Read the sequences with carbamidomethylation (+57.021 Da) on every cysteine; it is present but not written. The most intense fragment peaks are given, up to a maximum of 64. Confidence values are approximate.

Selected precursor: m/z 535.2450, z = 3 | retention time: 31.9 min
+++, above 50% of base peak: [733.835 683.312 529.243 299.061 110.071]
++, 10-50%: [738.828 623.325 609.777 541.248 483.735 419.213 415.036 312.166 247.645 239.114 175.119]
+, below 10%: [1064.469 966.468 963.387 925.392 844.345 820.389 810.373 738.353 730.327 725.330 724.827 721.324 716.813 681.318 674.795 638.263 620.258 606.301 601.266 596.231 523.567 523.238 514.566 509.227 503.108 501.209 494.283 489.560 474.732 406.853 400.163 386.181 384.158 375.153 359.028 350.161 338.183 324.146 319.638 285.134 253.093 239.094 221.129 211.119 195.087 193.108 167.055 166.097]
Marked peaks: 110.07: immonium H, 529.24: prec-18(3+), 733.84: y11(2+), 683.31: y10(2+), 312.17: y4(2+), 609.78: y9(2+), 483.74: y7(2+), 239.11: b2, 175.12: y1, 247.65: y3(2+), 541.25: y8(2+), 623.33: y4, 419.21: y6(2+), 725.33: y11-18(2+) M+1, 724.83: y11-18(2+), 285.13: internal FH, 721.32: y5-17, 601.27: y9-17(2+), 384.16: b6(2+), 1064.47: y8-17, 386.18: b3, 638.26: b5, 253.09: internal HD, 211.12: a2, 406.85: y9(3+), 674.80: y10-17(2+), 375.15: b6-18(2+), 474.73: y7-18(2+), 606.30: y4-17, 319.64: b5(2+), 738.35: y5, 620.26: b5-18, 489.56: y11(3+), 820.39: y6-17, 966.47: y7, 494.28: y3, 400.16: internal FHD, 963.39: b8-18, 501.21: internal TFHD, 523.24: b4
Assignment: HTFHDEVDEYRR - very high, 99%
Molecular formula: C69H98N22O23
Bonds covered: 10 of 11
From protein: DNA-dependent metalloprotease SPRTN (SPRTN, Q9H040)
Protein positions: 153-164
Species: Homo sapiens
Precursor neutral mass: 1602.713 Da
Residues the ladder does not order: Y10-R11

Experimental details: The sample is from Homo sapiens. Note that fragmentation was by HCD.